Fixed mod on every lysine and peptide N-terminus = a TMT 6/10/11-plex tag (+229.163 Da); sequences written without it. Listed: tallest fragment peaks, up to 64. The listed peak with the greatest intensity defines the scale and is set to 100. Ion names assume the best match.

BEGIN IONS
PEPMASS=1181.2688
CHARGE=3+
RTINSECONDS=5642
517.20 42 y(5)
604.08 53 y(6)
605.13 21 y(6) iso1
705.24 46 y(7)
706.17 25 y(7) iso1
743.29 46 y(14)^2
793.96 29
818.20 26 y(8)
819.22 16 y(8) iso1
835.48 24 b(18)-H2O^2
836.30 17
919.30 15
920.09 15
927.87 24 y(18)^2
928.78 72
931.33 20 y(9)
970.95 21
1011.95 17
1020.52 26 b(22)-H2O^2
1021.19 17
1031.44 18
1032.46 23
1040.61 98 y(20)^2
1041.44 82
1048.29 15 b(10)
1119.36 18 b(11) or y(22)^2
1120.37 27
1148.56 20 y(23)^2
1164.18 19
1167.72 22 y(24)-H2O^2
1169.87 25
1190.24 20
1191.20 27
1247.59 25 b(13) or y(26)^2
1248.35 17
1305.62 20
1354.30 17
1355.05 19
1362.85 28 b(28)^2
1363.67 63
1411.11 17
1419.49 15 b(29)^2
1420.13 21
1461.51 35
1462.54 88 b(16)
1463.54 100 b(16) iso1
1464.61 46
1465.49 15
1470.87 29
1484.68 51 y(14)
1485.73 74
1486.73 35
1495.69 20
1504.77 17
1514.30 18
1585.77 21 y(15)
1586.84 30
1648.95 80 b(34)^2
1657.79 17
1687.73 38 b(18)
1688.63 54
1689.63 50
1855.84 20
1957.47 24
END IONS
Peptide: FGAMGGGGPSAAGGGTPQPTATPTLNQLLTSPSSAR (highly likely)
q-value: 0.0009
Source protein: AT-rich interactive domain-containing protein 1A (ARID1A, O14497)
Protein positions: 271-306
Protein's organism: Homo sapiens
Observed mass: 3540.785 Da
Order not shown by the fragments: F1-S10, A11-G13, G14-T16, P17-Q18, P19-A21, P23-Q27, P32-S34, A35-R36

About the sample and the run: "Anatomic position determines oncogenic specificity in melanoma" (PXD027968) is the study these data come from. Sample origin: Homo sapiens. Experimental condition: strain: WM3918; material: melanoma cells; genotype: CRKL overexpression; extract: anti-V5 immunoprecipitation; multiplexed groups: V5-tagged CRKL bait (6 replicates) and untagged CRKL control (5 replicates). Cleaved with trypsin. Recorded with CID fragmentation (instrument: Orbitrap Fusion Lumos). Low-resolution MS/MS; allow 0.5 m/z on fragment masses.